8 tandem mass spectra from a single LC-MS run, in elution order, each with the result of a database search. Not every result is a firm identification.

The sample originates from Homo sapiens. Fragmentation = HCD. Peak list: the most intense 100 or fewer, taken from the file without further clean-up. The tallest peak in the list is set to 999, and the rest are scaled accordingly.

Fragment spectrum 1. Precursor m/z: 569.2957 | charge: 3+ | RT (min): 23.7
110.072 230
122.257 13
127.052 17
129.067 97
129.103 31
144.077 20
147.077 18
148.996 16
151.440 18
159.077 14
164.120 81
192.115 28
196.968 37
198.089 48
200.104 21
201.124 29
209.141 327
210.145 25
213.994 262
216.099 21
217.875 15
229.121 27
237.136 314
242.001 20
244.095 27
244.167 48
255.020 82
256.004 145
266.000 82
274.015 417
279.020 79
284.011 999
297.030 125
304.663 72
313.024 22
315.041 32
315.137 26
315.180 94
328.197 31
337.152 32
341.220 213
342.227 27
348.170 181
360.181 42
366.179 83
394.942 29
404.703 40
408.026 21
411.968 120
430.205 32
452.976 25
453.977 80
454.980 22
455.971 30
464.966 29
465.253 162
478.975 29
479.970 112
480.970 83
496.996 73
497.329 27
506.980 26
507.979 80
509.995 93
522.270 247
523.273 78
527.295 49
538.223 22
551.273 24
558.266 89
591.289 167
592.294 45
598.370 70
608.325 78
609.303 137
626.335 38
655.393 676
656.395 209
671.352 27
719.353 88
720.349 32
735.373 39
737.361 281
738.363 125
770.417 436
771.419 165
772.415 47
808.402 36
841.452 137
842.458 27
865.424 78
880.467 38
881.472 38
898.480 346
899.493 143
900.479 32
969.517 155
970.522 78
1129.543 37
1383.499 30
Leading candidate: HVEVGSQAGADGTRPPK, probability 99%
PTMs: none | Share of listed intensity explained: 58% | Cleavages seen: 13 of 16 | Source protein: Oxidoreductase-like domain-containing protein 1 (OXLD1, Q5BKU9)
Peak annotations:
y2 244.167
y3 341.220
y5 598.370
y6 655.393
y6++ 328.197
y7 770.417
y8 841.452
y9 898.480
y10 969.517
y15++ 735.373
b2 237.136
b3 366.179
b4 465.253
b5 522.270
b6 609.303
b7 737.361
b8 808.402
b8++ 404.703
b9 865.424
y1-H2O 129.103
y9-H2O 880.467
b3-H2O 348.170
b6-H2O 591.289
b7-H2O 719.353
b7-H2O++ 360.181
a2 209.141
internal-AG 129.067
internal-GT 159.077
internal-SQ-H2O 198.089
internal-QA 200.104
internal-VE-CO 201.124
internal-SQ 216.099
internal-VE 229.121
internal-GAD 244.095
internal-GTR 315.180
internal-DGTR 430.205
imm(H) 110.072
a2 isotope 210.145
b5 isotope 523.273
b6-H2O isotope 592.294
y6 isotope 656.395
b7 isotope 738.363
y7 isotope 771.419
y8 isotope 842.458
y9-H2O isotope 881.472
y10 isotope 970.522

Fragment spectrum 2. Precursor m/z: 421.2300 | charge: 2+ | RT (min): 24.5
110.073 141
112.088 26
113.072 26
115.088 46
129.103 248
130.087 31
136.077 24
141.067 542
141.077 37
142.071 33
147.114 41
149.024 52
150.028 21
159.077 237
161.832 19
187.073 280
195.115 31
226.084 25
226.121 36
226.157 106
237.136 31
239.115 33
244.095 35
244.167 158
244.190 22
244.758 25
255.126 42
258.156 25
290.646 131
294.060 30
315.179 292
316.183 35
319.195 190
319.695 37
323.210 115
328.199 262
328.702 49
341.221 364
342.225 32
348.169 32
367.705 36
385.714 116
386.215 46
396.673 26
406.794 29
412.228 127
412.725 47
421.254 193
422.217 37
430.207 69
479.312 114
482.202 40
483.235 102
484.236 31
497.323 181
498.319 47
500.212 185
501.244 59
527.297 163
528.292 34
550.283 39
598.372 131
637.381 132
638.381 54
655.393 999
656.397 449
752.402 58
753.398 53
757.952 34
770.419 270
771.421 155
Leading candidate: ADGTRPPK, probability 90%
PTMs: none | Share of listed intensity explained: 73% | Cleavages seen: 7 of 7 | Source protein: Oxidoreductase-like domain-containing protein 1 (OXLD1, Q5BKU9)
Peak annotations:
y1 147.114
y2 244.167
y3 341.221
y4 497.323
y5 598.372
y6 655.393
y6++ 328.199
y7 770.419
y7++ 385.714
b2 187.073
b3 244.095
b5 501.244
y1-H2O 129.103
y1-NH3 130.087
y2-H2O 226.157
y3-H2O 323.210
y4-H2O 479.312
y6-H2O 637.381
y6-H2O++ 319.195
y7-H2O 752.402
b3-H2O 226.084
b5-H2O 483.235
b6-H2O++ 290.646
a2 159.077
prec-H2O++ 412.228
internal-PP 195.115
internal-TR 258.156
internal-GTR 315.179
internal-DGTR 430.207
imm(R-NH3) 112.088
internal-GTR isotope 316.183
y6-H2O++ isotope 319.695
y6++ isotope 328.702
y3 isotope 342.225
y7++ isotope 386.215
b5-H2O isotope 484.236
y6-H2O isotope 638.381
y6 isotope 656.397
y7 isotope 771.421

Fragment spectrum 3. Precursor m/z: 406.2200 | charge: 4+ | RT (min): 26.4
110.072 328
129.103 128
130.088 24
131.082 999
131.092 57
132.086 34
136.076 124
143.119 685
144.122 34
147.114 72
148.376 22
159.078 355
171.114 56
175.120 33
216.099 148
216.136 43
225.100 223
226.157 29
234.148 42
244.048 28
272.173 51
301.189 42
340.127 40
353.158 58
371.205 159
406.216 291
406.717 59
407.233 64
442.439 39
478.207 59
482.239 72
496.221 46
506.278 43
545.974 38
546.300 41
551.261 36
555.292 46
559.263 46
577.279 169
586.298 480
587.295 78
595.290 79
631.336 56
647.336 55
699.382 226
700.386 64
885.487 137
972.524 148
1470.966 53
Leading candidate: (carb)-N(deam)KLC(cam)HLIEKAHSK, probability 90%
PTMs: carbamylation on the N-terminus, deamidation on N1 and carbamidomethylation on C4 | Share of listed intensity explained: 22% | Cleavages seen: 4 of 12
Peak annotations:
y1 147.114
y2 234.148
y3 371.205
y6 699.382
y1-H2O 129.103
y1-NH3 130.088
y2-H2O 216.136
prec++++ 406.216
imm(H) 110.072
y6 isotope 700.386

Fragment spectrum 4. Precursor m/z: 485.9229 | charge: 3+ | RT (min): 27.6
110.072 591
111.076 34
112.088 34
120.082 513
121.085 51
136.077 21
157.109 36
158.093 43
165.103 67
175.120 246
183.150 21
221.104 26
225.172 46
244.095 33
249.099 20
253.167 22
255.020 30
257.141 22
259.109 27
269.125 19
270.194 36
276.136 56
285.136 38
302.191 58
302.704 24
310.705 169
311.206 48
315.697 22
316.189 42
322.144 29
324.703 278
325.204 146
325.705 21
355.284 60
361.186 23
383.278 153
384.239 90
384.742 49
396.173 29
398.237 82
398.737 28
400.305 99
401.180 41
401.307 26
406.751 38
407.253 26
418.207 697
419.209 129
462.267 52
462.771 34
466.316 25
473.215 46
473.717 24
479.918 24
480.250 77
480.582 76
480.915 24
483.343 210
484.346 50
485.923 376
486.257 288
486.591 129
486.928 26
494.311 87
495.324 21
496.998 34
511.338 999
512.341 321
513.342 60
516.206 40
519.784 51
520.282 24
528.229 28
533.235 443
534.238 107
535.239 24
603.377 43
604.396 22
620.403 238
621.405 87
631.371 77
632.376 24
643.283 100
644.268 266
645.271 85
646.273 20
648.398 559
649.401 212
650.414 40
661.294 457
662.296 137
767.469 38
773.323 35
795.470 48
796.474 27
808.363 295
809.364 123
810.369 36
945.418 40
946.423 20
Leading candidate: RLLQHFQDGGER, probability 99%
PTMs: none | Share of listed intensity explained: 90% | Cleavages seen: 9 of 11 | Source protein: Oxidoreductase-like domain-containing protein 1 (OXLD1, Q5BKU9)
Peak annotations:
y1 175.120
y3 361.186
y4 418.207
y5 533.235
y6 661.294
y7 808.363
y8 945.418
y8++ 473.215
b2 270.194
b3 383.278
b4 511.338
b5 648.398
b5++ 324.703
b6 795.470
b6++ 398.237
b7++ 462.267
b8++ 519.784
y1-H2O 157.109
y1-NH3 158.093
y4-NH3 401.180
y5-NH3 516.206
y6-H2O 643.283
y6-NH3 644.268
y6-H2O++ 322.144
y7-NH3++ 396.173
b2-NH3 253.167
b4-NH3 494.311
b5-NH3 631.371
b5-H2O++ 315.697
b5-NH3++ 316.189
a3 355.284
a4 483.343
a5 620.403
a6 767.469
prec-H2O+++ 479.918
prec-NH3+++ 480.250
prec+++ 485.923
internal-QD 244.095
internal-HF-CO 257.141
internal-FQ 276.136
internal-HF 285.136
imm(H) 110.072
imm(R-NH3) 112.088
imm(F) 120.082
imm(H) isotope 111.076
imm(F) isotope 121.085
b5++ isotope 325.204
b5++ 2nd isotope 325.705
b6++ isotope 398.737
y4 isotope 419.209
b7++ isotope 462.771
y8++ isotope 473.717
prec-NH3+++ isotope 480.582
prec-NH3+++ 2nd isotope 480.915
a4 isotope 484.346
prec+++ isotope 486.257
prec+++ 2nd isotope 486.591
prec+++ 3rd isotope 486.928
b4 isotope 512.341
b4 2nd isotope 513.342
b8++ isotope 520.282
y5 isotope 534.238
y5 2nd isotope 535.239
a5 isotope 621.405
b5-NH3 isotope 632.376
y6-NH3 isotope 645.271
y6-NH3 2nd isotope 646.273
b5 isotope 649.401
y6 isotope 662.296
b6 isotope 796.474
y7 isotope 809.364
y7 2nd isotope 810.369
y8 isotope 946.423

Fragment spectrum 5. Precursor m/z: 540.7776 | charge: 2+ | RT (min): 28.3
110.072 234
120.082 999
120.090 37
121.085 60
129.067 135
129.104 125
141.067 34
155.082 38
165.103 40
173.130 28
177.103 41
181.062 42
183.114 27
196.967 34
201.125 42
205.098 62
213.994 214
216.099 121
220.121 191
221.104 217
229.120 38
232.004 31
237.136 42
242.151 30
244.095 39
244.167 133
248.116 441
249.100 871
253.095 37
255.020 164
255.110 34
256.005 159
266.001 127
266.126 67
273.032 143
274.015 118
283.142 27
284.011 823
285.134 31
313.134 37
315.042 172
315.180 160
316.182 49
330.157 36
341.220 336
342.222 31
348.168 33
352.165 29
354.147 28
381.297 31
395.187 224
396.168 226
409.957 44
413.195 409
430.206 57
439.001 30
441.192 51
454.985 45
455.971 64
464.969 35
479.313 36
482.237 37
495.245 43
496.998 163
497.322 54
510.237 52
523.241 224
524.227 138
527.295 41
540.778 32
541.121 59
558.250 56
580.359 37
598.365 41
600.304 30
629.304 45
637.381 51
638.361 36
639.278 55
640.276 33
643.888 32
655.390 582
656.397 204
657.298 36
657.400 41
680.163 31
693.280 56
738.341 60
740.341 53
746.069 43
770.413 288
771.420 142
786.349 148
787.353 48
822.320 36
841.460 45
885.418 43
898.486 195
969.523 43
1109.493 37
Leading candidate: (pyro)-QAGADGTRPPK, probability 99%
PTMs: cyclisation to pyroglutamate on the N-terminus | Share of listed intensity explained: 22% | Cleavages seen: 9 of 10 | Source protein: Oxidoreductase-like domain-containing protein 1 (OXLD1, Q5BKU9)
Peak annotations:
y2 244.167
y3 341.220
y4 497.322
y5 598.365
y6 655.390
y7 770.413
y8 841.460
y9 898.486
y10 969.523
b8 740.341
y1-H2O 129.104
y4-H2O 479.313
y5-H2O 580.359
y6-H2O 637.381
y6-NH3 638.361
a2 155.082
prec++ 540.778
y3 isotope 342.222
y6 isotope 656.397
y6 2nd isotope 657.400
y7 isotope 771.420

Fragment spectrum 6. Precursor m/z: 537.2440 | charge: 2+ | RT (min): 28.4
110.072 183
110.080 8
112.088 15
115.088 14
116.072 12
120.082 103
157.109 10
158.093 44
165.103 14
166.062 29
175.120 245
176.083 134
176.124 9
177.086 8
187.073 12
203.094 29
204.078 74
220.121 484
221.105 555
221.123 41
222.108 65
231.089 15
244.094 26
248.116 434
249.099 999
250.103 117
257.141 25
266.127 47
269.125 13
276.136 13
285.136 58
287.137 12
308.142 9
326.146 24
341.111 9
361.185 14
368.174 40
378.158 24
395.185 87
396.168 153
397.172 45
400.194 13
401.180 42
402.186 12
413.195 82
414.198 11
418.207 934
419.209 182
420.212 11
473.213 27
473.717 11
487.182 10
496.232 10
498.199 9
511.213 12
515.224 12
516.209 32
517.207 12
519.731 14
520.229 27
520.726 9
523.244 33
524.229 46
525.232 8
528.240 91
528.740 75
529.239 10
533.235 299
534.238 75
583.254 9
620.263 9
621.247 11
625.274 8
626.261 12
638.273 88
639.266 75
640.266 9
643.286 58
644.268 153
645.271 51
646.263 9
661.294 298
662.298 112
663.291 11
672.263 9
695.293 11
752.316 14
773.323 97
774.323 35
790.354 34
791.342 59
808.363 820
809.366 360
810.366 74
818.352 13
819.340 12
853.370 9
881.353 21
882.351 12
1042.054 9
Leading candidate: QHFQDGGER, probability 99%
PTMs: none | Share of listed intensity explained: 77% | Cleavages seen: 7 of 8 | Source protein: Oxidoreductase-like domain-containing protein 1 (OXLD1, Q5BKU9)
Peak annotations:
y1 175.120
y3 361.185
y4 418.207
y5 533.235
y6 661.294
y7 808.363
y8++ 473.213
b2 266.127
b3 413.195
y1-H2O 157.109
y1-NH3 158.093
y2-NH3 287.137
y4-H2O 400.194
y4-NH3 401.180
y5-H2O 515.224
y5-NH3 516.209
y6-H2O 643.286
y6-NH3 644.268
y7-H2O 790.354
y7-NH3 791.342
b2-H2O 248.116
b2-NH3 249.099
b3-H2O 395.185
b3-NH3 396.168
b4-H2O 523.244
b4-NH3 524.229
b5-H2O 638.273
b6-H2O 695.293
b7-H2O 752.316
b8-H2O 881.353
prec-H2O++ 528.240
internal-GE 187.073
internal-QD 244.094
internal-HF-CO 257.141
internal-FQ 276.136
internal-HF 285.136
imm(H) 110.072
imm(R-NH3) 112.088
imm(F) 120.082
y1 isotope 176.124
b2-NH3 isotope 250.103
b3-NH3 isotope 397.172
y4-NH3 isotope 402.186
b3 isotope 414.198
y4 isotope 419.209
y4 2nd isotope 420.212
y8++ isotope 473.717
y5-NH3 isotope 517.207
b4-NH3 isotope 525.232
prec-H2O++ isotope 528.740
prec-H2O++ 2nd isotope 529.239
y5 isotope 534.238
y6-NH3 isotope 645.271
y6 isotope 662.298
y7 isotope 809.366
y7 2nd isotope 810.366
b8-H2O isotope 882.351

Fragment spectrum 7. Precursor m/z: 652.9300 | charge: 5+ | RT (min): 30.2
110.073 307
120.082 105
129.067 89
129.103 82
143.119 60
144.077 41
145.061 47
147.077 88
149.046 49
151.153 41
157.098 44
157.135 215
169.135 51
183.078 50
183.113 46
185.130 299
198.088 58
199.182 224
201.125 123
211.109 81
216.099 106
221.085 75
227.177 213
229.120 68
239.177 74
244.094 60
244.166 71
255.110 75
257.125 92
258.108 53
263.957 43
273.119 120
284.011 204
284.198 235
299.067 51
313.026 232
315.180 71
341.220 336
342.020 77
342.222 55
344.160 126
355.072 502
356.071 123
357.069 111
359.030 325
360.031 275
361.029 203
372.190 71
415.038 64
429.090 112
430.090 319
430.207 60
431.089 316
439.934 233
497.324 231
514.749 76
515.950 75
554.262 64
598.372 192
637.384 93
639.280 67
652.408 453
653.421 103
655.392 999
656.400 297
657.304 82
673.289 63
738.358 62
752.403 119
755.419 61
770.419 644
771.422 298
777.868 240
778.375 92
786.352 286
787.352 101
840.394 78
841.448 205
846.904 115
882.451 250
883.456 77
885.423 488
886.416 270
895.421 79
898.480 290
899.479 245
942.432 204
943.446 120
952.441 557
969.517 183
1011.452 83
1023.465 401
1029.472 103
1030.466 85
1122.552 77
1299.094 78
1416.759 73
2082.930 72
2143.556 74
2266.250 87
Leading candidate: PGAQ(deam)APDGRRKFGTDHVEVGSQAGADGTRPPK, probability 75%; alternatively PGAQAPDGRRKFGTDHVEVGSQ(deam)AGADGTRPPK, probability 10%; alternatively PGAQAPDGRRKFGTDHVEVGSQAGADGTRPPK isolated at M+1, probability 5%
Source protein: Oxidoreductase-like domain-containing protein 1 (OXLD1, Q5BKU9)
Peak annotations, assuming the first:
y2 244.166
y3 341.220
y4 497.324
y5 598.372
y6 655.392
y7 770.419
y8 841.448
y9 898.480
y10 969.517
y1-H2O 129.103
y6-H2O 637.384
y7-H2O 752.403
internal-GAD 244.094
internal-GSQ-H2O 255.110
internal-QAG 257.125
internal-GAQ(deam) 258.108
internal-GSQ 273.119
internal-GTR 315.180
internal-GSQA 344.160
internal-VGSQ 372.190
internal-DGTR 430.207
imm(H) 110.073
imm(F) 120.082
y3 isotope 342.222
y6 isotope 656.400
y7 isotope 771.422
y9 isotope 899.479

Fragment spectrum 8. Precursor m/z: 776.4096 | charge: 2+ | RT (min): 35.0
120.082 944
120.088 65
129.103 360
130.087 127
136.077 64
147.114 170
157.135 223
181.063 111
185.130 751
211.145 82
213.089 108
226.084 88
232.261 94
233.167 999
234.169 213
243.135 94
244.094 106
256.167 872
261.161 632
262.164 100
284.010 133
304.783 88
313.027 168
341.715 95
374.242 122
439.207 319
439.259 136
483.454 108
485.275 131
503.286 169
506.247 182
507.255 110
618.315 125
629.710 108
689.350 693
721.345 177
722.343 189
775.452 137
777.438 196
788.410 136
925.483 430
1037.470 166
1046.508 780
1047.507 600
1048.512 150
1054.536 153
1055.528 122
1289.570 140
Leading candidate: LAALEEHVADENLK, probability 99%
PTMs: none | Share of listed intensity explained: 36% | Cleavages seen: 8 of 13 | Source protein: Oxidoreductase-like domain-containing protein 1 (OXLD1, Q5BKU9)
Peak annotations:
y1 147.114
y3 374.242
y4 503.286
y5 618.315
y6 689.350
y8 925.483
b2 185.130
b3 256.167
y1-H2O 129.103
y1-NH3 130.087
y4-H2O 485.275
a2 157.135
internal-EN-H2O 226.084
internal-LE 243.135
internal-EN 244.094